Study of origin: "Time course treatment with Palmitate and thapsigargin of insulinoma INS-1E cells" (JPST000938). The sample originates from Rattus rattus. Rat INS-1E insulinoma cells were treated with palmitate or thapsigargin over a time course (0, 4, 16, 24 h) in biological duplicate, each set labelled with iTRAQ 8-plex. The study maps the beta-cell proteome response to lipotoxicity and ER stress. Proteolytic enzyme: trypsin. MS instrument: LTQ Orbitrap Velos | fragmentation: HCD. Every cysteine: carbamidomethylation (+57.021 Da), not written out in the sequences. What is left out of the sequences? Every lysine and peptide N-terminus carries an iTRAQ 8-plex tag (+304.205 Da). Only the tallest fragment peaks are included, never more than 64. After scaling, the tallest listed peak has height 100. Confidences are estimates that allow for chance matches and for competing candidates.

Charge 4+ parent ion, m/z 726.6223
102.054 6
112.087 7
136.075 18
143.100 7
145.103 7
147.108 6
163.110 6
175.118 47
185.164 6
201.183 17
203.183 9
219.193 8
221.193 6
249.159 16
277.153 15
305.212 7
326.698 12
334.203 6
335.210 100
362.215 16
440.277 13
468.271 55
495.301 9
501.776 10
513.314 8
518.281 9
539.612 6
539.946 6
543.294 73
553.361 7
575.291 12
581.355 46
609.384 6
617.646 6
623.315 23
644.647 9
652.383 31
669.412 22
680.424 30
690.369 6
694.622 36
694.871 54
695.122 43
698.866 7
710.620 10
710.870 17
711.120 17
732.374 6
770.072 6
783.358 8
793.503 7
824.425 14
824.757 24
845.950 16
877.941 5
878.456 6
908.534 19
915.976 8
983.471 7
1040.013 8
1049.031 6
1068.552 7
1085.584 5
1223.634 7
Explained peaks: y1 = 175.118, y5 = 669.412, y5++ = 335.210, y8++ = 501.776, y9++ = 575.291, b1 = 468.271, b2 = 581.355, b3 = 680.424, b4 = 793.503, b5 = 908.534, b8 = 1223.634, b9++ = 690.369, b12++ = 877.941, y5-NH3 = 652.383, y5-NH3++ = 326.698, y9-CH4SO = 1085.584, y9-CH4SO++ = 543.294, a1 = 440.277, a2 = 553.361, prec-CH4SO++++ = 710.620, int. PQIR = 495.301, E immonium = 102.054, R-NH3 immonium = 112.087, Y immonium = 136.075, intact tag = 305.212, prec-CH4SO++++ isotope = 710.870, prec-CH4SO++++ 2nd isotope = 711.120, b12++ isotope = 878.456
Match: YLVLDEADRM[Oxidation]LDM[Oxidation]GFEPQIRR (0.99)
Elemental formula: C119[13C]7H203N34[15N]O39S2; Calculated monoisotopic mass: 2902.4624 Da; Error: -0.8 ppm; Cleavages seen: 11 of 20; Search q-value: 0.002; Precursor neutral mass: 2902.460 Da; Order not fixed by the main ion series: E6-D8, M10-D12, G14-E16, P17-R20